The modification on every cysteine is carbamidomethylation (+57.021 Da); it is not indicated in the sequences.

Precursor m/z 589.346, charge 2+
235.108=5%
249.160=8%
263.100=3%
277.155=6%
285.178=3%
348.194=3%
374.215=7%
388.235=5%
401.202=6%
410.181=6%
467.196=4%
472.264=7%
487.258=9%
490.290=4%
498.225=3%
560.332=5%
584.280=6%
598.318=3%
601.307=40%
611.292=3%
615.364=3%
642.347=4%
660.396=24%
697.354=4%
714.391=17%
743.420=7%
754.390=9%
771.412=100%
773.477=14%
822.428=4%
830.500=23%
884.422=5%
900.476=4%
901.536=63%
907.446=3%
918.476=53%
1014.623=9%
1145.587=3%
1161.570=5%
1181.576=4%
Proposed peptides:
1) YLAGITEVALK (0.99)
Explained intensity: 32% | Observed mass: 1176.677 Da
Peak identities: a2 at 249.160; b2 at 277.155; b3 at 348.194; int GITE at 401.202; y6 at 660.396; y7 at 773.477; y8 at 830.500; b9-H2O at 900.476; y9 at 901.536; y10 at 1014.623

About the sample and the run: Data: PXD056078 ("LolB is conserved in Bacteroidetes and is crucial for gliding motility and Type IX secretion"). The sample was taken from Flavobacterium johnsoniae. Digestion protease: trypsin. Acquisition instrument: timsTOF Pro.